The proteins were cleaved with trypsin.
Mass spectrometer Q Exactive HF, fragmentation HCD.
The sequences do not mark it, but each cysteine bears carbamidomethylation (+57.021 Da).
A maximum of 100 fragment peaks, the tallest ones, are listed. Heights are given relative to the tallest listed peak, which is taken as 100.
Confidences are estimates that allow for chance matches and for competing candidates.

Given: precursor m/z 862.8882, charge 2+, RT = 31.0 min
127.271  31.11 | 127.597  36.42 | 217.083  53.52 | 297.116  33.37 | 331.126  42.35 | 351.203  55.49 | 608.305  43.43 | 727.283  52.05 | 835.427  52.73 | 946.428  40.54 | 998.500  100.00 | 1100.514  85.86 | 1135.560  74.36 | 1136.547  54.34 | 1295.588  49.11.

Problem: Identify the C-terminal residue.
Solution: Lysine, written K.

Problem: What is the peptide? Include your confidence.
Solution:
- SENVCHYLNEQGFK - 99%

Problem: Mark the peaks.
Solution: 217.083 = b_2, 331.126 = b_3, 351.203 = y_3, 608.305 = y_5, 727.283 = b_6, 835.427 = y_7, 998.500 = y_8, 1135.560 = y_9, 1295.588 = y_10

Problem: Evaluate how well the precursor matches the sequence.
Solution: Since the calculated m/z is 862.8885, the error works out to -0.3 ppm.

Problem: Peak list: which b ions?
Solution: b2, b3 and b6.

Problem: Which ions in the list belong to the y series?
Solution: y3, y5, y7, y8, y9 and y10.